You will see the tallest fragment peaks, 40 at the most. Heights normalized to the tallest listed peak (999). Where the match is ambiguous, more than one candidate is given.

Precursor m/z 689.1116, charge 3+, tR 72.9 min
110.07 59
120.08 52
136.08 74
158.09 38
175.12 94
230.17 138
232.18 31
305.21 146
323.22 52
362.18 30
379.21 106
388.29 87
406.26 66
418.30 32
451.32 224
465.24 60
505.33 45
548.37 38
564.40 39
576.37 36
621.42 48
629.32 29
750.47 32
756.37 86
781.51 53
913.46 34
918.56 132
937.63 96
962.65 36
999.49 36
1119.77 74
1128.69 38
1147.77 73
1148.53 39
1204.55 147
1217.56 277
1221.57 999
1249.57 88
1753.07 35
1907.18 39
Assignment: (+304.21)-TVK(+304.21)PIPAEGIK(+304.21) - 0.99
Modifications: a TMTpro tag on the N-terminus, a TMTpro tag on K3 and a TMTpro tag on K11
Theoretical neutral mass: 2064.3128 Da
Share of listed intensity explained: 26%
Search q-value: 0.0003
Organism: Mus musculus
Order not shown by the fragments: P4-I5, P6-A7
Fragment annotation:
mz,ion
451.32,y1 +K(+304.21)
564.40,y2 +I
621.42,y3 +G
750.47,y4 +E
918.56,y6 +PA
1128.69,y8 +PI
406.26,b1 +(+304.21)-T
505.33,b2 +V
937.63,b3 +K(+304.21)
1147.77,b5 +PI
1119.77,a5
305.21,tag ion

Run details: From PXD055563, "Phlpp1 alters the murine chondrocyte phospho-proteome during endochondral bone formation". Taxon: Mus musculus. The sample: material: chondrocytes; extract: total protein (unenriched); fraction: 04. The digestion used trypsin. Spectra from Orbitrap Fusion Lumos.